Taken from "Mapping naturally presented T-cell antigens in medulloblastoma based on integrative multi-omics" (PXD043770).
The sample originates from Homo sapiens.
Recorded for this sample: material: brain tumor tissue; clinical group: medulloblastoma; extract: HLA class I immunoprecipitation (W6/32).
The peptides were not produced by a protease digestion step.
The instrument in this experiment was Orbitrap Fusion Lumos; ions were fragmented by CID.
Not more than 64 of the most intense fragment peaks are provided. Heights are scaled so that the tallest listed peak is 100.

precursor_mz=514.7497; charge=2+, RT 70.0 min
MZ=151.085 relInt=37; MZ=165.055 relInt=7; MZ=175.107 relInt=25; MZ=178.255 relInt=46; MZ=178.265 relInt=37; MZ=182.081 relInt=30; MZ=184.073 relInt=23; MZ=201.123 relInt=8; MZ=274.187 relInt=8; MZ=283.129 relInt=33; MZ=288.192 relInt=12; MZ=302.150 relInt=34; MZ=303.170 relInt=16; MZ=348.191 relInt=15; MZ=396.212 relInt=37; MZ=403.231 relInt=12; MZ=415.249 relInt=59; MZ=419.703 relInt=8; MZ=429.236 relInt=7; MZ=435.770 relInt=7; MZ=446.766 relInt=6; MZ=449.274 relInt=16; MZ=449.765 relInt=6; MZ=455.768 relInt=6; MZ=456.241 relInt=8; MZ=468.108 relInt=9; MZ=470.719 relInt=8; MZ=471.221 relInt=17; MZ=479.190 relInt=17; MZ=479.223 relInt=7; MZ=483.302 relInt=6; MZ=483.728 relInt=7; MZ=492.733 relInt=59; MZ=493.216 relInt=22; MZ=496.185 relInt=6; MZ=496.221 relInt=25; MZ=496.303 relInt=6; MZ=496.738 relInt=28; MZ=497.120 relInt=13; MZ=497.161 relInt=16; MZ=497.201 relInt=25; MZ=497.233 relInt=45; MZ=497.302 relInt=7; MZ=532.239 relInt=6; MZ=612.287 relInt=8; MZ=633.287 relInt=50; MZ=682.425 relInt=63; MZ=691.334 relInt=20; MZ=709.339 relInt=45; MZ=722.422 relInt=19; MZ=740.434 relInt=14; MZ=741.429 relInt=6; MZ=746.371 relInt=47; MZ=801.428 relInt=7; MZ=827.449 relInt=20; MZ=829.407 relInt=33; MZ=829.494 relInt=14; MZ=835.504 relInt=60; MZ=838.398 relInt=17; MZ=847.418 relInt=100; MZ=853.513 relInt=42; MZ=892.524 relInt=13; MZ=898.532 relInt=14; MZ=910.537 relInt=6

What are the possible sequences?
ATFPDTLTY, probability 0.99

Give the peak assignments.
182.081: y1, 283.129: y2, 302.150: b3-H2O, 396.212: y3, 532.239: b5, 612.287: y5, 633.287: b6, 691.334: y6-H2O, 709.339: y6, 746.371: b7, 829.407: b8-H2O, 838.398: y7-H2O, 847.418: b8

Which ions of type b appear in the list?
b5, b6, b7 and b8.

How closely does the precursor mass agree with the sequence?
Referenced to the computed m/z of 514.7504, the error is -1.3 ppm.